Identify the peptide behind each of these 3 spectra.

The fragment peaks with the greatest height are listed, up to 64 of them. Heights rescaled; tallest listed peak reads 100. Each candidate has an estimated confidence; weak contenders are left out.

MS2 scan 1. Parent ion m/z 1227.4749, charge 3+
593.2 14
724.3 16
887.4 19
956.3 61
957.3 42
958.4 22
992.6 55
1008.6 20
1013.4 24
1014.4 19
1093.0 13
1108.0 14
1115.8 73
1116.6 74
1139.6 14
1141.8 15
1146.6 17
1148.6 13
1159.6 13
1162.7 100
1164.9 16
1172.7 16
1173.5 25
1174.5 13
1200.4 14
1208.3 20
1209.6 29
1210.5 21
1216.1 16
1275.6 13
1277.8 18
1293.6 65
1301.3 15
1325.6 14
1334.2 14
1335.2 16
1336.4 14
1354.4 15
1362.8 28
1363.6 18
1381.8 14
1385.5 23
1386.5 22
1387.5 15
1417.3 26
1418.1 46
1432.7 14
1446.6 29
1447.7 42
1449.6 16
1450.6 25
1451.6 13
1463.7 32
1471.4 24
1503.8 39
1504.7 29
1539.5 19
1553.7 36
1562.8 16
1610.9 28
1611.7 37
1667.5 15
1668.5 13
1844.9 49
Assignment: GEC[+57.0215]IDVDEC[+57.0215]EKNPC[+57.0215]AGGEC[+57.0215]INNQGSYTC[+57.0215]QC[+57.0215]R [90%]
PTMs: carbamidomethylation on C3, carbamidomethylation on C9, carbamidomethylation on C14, carbamidomethylation on C19, carbamidomethylation on C28 and carbamidomethylation on C30 | Elemental formula: C141H222N46O58S6 | Bond coverage: 10 of 30 | Protein's organism: Homo sapiens | Precursor neutral mass: 3679.403 Da
Identified fragments:
724.3  y5
887.4  y6
1013.4  y8-H2O
1014.4  y8-H2O isotope
1116.6  y19++
1159.6  y9 or y29-H2O+++
1173.5  y20++
1325.6  b23++
1354.4  b24++
1446.6  y24++
1449.6  b12
1503.8  y25++
1553.7  y26++
1667.5  y28++

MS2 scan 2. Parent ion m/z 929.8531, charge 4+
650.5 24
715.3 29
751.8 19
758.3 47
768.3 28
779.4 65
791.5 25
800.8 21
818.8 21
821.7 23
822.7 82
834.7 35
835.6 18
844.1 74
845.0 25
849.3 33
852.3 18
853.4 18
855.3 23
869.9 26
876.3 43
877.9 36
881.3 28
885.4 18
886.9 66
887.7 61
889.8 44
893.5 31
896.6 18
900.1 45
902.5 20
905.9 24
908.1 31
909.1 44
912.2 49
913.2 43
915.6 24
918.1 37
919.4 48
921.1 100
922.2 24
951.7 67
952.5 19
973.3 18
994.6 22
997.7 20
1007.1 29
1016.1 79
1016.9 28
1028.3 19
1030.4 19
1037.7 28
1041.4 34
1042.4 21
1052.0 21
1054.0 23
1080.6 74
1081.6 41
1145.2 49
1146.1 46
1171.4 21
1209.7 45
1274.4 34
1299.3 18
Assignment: GHDGEDDEGEEEEEEEEEEEEASTEYGHQAHR [90%]
PTMs: none | Elemental formula: C146H206N42O73 | Bond coverage: 10 of 31 | Protein's organism: Homo sapiens | Precursor neutral mass: 3715.383 Da
Identified fragments:
650.5  b12++
779.4  b14++
855.3  b8
912.2  b9
951.7  y16++
1016.1  y17++
1037.7  b18++
1041.4  b10
1042.4  b10 isotope
1080.6  y18++
1145.2  y19++
1209.7  y20++
1274.4  y21++
1299.3  b12

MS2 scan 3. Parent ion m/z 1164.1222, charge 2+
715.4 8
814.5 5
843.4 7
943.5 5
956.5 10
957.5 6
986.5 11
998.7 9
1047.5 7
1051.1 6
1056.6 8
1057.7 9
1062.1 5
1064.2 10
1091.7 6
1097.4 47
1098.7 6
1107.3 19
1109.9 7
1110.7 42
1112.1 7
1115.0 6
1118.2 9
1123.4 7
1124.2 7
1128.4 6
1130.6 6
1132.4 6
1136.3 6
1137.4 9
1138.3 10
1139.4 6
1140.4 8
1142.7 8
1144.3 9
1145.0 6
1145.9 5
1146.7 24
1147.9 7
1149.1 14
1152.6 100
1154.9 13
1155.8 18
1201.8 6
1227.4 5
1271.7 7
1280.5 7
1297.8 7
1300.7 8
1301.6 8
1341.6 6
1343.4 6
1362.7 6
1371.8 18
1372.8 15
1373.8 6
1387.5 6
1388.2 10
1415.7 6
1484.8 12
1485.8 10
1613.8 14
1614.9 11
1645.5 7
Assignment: NLETQKEIAEDELVAAEALLK [90%]
PTMs: none | Elemental formula: C101H171N25O37 | Bond coverage: 8 of 20 | Protein's organism: Homo sapiens | Precursor neutral mass: 2326.230 Da
Identified fragments:
715.4  y7
814.5  y8
843.4  b7
956.5  b8
957.5  b8 isotope
1056.6  y10
1107.3  y20++
1154.9  prec-H2O++
1271.7  b11
1300.7  y12
1301.6  y12 isotope
1371.8  y13
1372.8  y13 isotope
1484.8  y14
1485.8  y14 isotope
1613.8  y15
1614.9  y15 isotope

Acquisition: Species: Homo sapiens. Decellularized human left ventricular extracellular matrix, used as a scaffold for recellularized engineered heart tissues in cardiotoxicity testing, was profiled by proteomics to characterize its composition. Pooled matrix samples were extracted into guanidine-soluble and guanidine-insoluble fractions and analysed by LC-MS/MS. Sample conditions: material: decellularized left ventricular extracellular matrix (pooled). The protease here was trypsin. Fragmentation by CID; spectra measured on LTQ Orbitrap. Low-resolution MS/MS; allow 0.5 m/z on fragment masses.